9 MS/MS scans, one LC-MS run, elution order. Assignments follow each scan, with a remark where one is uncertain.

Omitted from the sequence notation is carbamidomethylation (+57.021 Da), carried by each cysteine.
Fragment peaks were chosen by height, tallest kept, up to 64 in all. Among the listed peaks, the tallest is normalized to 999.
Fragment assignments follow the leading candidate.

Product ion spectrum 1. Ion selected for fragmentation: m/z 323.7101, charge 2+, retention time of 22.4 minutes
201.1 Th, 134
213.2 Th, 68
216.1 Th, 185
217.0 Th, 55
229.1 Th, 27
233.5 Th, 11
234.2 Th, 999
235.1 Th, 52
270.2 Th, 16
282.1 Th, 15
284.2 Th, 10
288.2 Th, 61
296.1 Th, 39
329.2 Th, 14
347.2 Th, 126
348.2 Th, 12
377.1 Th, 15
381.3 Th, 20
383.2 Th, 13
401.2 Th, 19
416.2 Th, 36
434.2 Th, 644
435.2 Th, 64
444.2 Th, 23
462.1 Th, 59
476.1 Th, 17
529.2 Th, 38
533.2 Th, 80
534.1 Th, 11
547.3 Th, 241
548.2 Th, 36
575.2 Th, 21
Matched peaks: nothing assigned
Interpretation: unknown

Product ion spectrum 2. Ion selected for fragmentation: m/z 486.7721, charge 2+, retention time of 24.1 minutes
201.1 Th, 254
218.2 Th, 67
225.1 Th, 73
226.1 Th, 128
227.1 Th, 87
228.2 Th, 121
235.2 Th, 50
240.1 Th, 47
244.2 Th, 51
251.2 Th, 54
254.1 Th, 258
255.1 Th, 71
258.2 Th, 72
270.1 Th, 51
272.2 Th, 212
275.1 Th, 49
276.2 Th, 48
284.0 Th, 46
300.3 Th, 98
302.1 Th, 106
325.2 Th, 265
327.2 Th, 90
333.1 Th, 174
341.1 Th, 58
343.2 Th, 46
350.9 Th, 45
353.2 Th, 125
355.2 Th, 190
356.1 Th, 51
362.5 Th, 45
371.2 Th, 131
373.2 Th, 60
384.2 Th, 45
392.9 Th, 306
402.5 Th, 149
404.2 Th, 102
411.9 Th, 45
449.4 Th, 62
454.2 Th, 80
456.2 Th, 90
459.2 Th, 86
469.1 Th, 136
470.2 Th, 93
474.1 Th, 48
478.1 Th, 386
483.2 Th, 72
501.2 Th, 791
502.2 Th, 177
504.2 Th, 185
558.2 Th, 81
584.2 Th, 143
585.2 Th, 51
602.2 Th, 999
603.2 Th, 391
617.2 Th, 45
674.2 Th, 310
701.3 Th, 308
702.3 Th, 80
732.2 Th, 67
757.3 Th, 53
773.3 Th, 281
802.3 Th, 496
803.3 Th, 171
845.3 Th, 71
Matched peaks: 244.2: a3, 251.2: y5^2+, 254.1: b3-H2O, 258.2: y2-H2O, 272.2: b3, 333.1: y3, 343.2: a4, 353.2: b4-H2O, 371.2: b4, 404.2: y4, 454.2: b5-H2O, 478.1: prec-H2O^2+, 483.2: y5-H2O, 501.2: y5, 502.2: y5 isotope, 584.2: y6-H2O, 602.2: y6, 603.2: y6 isotope, 701.3: y7, 702.3: y7 isotope, 802.3: y8, 803.3: y8 isotope
Interpretation: GLTVTPAGEK 0.98
Mass error: +0.9 ppm

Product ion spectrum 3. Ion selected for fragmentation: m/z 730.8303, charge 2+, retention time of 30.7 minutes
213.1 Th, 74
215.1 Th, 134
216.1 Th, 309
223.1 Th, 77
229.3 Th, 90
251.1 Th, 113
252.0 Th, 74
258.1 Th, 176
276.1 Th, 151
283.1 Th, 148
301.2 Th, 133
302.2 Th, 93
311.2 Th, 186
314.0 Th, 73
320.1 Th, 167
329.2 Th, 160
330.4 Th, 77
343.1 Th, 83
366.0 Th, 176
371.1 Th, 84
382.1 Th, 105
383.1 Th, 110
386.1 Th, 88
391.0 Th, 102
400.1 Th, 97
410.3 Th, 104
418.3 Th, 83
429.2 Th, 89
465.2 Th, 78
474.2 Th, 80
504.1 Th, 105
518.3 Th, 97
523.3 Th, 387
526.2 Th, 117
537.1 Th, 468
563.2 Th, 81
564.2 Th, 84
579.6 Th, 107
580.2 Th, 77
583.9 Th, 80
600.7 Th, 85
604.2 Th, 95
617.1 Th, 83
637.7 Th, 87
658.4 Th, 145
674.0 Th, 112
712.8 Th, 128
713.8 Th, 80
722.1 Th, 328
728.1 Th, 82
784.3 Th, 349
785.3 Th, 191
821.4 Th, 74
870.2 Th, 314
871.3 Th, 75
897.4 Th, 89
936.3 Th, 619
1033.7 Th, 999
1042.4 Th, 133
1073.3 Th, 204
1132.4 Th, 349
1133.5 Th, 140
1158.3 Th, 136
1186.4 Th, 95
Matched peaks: 216.1: b3, 301.2: a4, 311.2: b4-H2O, 329.2: b4, 400.1: a5, 410.3: b5-H2O, 674.0: y11^2+, 722.1: prec-H2O^2+, 870.2: y7, 871.3: y7 isotope, 1033.7: y8, 1132.4: y9, 1133.5: y9 isotope
Interpretation: GGTLVYSTCTMDR 0.65 or none of these 0.35

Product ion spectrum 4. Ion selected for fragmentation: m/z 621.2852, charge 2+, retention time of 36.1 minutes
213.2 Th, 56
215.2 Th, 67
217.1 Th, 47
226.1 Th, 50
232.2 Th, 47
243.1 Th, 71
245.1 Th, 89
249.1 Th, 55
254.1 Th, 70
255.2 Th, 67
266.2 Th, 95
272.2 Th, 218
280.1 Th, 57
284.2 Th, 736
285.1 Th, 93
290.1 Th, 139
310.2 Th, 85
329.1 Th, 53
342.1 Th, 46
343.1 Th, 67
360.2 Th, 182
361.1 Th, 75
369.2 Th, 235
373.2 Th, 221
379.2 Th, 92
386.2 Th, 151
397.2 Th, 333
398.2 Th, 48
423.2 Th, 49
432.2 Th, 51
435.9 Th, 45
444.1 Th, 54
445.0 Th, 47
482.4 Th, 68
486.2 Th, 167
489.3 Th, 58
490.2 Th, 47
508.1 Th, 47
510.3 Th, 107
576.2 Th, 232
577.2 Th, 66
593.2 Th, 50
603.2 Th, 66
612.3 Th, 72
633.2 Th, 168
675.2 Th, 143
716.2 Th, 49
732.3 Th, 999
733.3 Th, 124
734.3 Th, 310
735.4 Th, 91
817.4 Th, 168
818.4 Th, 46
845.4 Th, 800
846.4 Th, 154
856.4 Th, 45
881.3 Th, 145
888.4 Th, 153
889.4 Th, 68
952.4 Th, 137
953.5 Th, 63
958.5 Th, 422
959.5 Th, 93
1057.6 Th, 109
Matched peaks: nothing assigned
Interpretation: unidentified

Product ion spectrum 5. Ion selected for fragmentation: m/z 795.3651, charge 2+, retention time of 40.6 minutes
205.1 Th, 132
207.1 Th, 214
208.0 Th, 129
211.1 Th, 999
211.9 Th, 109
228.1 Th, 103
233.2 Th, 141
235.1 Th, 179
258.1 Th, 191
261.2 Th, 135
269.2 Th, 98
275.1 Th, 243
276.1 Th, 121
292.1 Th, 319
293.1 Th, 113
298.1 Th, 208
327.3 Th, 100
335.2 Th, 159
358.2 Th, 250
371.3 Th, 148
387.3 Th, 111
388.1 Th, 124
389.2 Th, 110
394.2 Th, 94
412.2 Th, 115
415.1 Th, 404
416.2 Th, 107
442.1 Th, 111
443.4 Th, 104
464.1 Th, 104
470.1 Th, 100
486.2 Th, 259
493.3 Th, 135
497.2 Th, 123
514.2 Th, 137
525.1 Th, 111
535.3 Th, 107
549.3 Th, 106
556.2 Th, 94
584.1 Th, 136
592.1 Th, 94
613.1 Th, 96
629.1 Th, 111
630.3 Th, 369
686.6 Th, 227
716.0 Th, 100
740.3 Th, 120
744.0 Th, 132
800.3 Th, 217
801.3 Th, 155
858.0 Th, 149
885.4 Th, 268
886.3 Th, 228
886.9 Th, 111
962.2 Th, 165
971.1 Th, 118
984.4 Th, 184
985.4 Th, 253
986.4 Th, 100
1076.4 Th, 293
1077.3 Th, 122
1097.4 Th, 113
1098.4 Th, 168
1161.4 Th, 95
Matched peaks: nothing assigned
Interpretation: unassigned

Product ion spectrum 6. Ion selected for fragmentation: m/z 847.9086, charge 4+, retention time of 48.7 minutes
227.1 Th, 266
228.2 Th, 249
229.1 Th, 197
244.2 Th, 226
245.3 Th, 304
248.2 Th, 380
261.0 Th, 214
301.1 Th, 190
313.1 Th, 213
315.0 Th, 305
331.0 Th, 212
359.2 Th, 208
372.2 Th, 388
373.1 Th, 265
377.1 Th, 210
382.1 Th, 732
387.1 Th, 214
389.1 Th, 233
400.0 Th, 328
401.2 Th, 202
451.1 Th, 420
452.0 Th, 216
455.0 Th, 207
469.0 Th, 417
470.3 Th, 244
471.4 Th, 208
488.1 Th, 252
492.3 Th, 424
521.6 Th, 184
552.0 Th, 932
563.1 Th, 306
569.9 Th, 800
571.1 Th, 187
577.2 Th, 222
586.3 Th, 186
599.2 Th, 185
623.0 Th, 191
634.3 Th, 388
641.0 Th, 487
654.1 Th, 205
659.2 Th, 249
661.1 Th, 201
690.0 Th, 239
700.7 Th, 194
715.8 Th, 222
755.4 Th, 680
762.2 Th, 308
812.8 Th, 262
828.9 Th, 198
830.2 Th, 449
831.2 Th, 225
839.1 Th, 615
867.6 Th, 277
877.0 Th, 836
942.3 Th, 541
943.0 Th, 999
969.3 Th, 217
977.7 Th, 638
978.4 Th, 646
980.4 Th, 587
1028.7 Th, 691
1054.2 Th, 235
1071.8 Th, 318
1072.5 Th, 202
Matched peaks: 244.2: y2-H2O, 470.3: b4, 552.0: y10^2+, 571.1: b5, 839.1: y15^2+, 867.6: y16^2+, 942.3: b9, 980.4: y18^2+, 1054.2: y19^2+, 1072.5: b31^3+
Interpretation: NMHSTSVANVALGFPEGSVQMEHEGTGFVISR 0.70 or none of these 0.30

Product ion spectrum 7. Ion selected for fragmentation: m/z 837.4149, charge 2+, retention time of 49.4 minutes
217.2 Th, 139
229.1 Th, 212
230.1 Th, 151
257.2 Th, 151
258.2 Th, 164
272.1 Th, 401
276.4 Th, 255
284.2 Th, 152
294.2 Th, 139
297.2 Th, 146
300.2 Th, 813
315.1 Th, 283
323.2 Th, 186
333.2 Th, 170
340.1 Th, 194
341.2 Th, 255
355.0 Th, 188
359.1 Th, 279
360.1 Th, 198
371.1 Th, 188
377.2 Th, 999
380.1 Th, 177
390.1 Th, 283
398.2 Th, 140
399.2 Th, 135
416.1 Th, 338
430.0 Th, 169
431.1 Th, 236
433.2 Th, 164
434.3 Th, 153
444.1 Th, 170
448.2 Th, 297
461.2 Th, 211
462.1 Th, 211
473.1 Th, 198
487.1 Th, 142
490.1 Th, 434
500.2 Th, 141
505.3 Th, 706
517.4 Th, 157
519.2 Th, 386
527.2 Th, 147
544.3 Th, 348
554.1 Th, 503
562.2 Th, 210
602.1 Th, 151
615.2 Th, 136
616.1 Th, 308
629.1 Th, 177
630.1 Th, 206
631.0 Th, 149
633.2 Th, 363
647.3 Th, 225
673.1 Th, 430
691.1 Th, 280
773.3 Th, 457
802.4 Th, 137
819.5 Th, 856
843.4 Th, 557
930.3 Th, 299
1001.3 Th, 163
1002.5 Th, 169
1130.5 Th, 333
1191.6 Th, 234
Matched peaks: nothing assigned
Interpretation: no reliable match

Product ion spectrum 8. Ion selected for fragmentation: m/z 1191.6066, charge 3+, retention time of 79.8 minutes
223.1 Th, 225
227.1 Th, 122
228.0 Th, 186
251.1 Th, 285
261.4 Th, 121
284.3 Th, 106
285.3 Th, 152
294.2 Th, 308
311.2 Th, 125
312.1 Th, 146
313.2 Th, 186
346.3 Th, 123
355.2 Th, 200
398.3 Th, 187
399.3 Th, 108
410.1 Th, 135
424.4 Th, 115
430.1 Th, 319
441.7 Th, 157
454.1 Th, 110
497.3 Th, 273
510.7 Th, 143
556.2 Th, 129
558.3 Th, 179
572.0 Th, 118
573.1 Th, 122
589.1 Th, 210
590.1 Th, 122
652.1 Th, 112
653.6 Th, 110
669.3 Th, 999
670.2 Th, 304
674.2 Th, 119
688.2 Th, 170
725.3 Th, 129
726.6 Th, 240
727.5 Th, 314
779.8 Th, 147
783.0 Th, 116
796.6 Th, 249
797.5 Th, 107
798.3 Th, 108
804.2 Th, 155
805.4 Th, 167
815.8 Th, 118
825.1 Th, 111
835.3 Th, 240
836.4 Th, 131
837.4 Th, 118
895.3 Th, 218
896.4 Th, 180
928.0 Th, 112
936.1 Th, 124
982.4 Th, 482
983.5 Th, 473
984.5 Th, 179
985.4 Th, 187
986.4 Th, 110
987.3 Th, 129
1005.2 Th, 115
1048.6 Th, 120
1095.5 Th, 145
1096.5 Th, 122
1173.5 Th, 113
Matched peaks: nothing assigned
Interpretation: unassigned

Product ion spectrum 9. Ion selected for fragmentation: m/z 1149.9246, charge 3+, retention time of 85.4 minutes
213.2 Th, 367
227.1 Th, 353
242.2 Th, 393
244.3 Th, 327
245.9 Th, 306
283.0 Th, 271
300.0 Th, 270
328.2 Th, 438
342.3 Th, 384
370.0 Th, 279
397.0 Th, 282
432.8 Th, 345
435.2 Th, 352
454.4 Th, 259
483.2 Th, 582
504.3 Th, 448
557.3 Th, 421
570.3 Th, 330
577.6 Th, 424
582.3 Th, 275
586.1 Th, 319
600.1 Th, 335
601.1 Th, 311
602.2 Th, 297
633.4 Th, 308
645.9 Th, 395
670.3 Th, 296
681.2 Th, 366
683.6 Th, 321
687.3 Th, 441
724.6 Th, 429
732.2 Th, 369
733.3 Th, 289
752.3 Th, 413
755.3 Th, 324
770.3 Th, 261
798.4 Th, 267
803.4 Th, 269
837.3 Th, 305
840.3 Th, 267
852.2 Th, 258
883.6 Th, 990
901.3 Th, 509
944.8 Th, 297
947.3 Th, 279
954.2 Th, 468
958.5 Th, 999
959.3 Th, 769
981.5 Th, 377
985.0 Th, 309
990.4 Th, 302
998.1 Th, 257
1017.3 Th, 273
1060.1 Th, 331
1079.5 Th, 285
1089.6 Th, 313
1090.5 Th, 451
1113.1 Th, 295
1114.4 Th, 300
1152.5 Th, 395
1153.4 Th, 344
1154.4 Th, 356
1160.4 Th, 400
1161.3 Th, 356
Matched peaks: nothing assigned
Interpretation: no confident match

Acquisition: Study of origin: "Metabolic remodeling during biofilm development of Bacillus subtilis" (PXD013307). The sample derives from Bacillus subtilis subsp. subtilis NCIB 3610 = ATCC 6051 = DSM 10. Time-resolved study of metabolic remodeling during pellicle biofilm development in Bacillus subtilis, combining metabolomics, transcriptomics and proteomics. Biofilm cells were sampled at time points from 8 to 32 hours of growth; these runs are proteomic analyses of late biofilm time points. Recorded for this sample: strain: NCIB 3610; material: pellicle biofilm cells; time: 32 h. Cleavage enzyme: trypsin. Fragmentation: HCD. Fragment masses are of low resolution, good to about 0.5 m/z.